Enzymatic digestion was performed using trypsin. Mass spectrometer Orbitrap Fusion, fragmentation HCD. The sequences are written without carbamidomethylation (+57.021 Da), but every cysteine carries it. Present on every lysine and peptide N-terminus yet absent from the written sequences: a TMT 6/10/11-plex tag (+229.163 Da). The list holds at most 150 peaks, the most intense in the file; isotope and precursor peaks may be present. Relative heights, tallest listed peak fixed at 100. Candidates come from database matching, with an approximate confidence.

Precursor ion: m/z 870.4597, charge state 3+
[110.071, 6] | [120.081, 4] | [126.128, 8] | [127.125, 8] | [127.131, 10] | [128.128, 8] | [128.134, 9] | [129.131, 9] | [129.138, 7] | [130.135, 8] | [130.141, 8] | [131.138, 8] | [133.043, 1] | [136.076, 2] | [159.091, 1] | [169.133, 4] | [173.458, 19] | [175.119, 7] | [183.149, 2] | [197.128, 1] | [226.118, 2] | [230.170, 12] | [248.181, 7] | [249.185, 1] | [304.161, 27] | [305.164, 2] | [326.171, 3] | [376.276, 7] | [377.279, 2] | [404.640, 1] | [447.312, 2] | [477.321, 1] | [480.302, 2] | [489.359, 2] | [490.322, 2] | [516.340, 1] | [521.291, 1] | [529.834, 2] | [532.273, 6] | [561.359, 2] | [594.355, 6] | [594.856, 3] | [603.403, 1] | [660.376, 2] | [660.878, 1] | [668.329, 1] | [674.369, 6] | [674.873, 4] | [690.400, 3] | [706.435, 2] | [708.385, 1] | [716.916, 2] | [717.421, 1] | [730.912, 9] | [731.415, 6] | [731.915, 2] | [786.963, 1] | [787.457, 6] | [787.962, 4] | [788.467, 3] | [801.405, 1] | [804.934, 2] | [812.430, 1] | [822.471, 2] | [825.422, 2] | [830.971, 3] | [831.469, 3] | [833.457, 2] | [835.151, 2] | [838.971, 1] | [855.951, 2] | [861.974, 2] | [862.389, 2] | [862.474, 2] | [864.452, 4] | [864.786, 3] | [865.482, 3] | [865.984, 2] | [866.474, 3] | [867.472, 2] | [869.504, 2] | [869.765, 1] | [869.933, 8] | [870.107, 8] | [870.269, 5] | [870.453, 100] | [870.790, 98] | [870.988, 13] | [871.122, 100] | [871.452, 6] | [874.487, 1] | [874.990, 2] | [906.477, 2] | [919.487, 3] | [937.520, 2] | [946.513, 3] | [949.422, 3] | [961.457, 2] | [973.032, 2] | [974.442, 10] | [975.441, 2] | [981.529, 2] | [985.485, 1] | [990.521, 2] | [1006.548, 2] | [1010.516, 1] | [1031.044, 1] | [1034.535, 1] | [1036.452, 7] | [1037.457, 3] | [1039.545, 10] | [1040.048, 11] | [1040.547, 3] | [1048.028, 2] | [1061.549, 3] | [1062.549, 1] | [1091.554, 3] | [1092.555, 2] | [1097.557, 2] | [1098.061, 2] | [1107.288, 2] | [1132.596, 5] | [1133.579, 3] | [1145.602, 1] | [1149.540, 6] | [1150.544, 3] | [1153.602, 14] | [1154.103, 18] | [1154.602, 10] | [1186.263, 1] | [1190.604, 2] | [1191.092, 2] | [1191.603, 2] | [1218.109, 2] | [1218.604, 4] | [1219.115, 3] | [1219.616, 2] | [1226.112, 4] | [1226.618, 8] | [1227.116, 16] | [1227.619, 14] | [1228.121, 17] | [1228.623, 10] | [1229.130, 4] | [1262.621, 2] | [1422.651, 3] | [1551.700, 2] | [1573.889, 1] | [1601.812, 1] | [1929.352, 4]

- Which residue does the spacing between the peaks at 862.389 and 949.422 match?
  Peak-to-peak difference 87.033; matches serine (S), residue mass 87.032.

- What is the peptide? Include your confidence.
  1. GEVSKVECILSSGSADLDER | secure, 99%

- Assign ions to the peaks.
  126.128 reporter, 127.125 reporter, 127.131 reporter, 128.128 reporter, 128.134 reporter, 129.131 reporter, 129.138 reporter, 130.135 reporter, 130.141 reporter, 131.138 reporter, 133.043 immonium C(cam), 175.119 y1, 230.170 tag ion, 304.161 y2, 305.164 y2+i, 480.302 b5^2, 529.834 b6^2, 532.273 y4, 594.355 b7^2, 594.856 b7^2+i, 674.369 b8^2, 674.873 b8^2+i, 730.912 b9^2, 731.415 b9^2+i, 731.915 b9^2+2i, 787.457 b10^2, 787.962 b10^2+i, 788.467 b10^2+2i, 830.971 b11^2, 831.469 b11^2+i, 862.389 y8, 864.452 precursor-H2O^3, 864.786 precursor-H2O^3+i, 865.482 b12-H2O^2, 865.984 b12-H2O^2+i, 870.453 precursor^3, 870.790 precursor^3+i, 871.122 precursor^3+2i, 871.452 precursor^3+3i, 874.487 b12^2, 874.990 b12^2+i, 946.513 b14^2, 949.422 y9, 973.032 b15-H2O^2, 1036.452 y10, 1037.457 y10+i, 1039.545 b16^2, 1040.048 b16^2+i, 1040.547 b16^2+2i, 1048.028 y17^2, 1097.557 y18^2, 1098.061 y18^2+i, 1149.540 y11, 1150.544 y11+i, 1153.602 b18^2, 1154.103 b18^2+i, 1154.602 b18^2+2i, 1262.621 y12, 1422.651 y13, 1551.700 y14, 1573.889 b10

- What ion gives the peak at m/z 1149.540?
  The peak at m/z 1149.540 is assigned to y11, which represents the last 11 residues (LSSGSADLDER), charge 1+.

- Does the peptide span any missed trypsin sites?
  missed=1; after K5.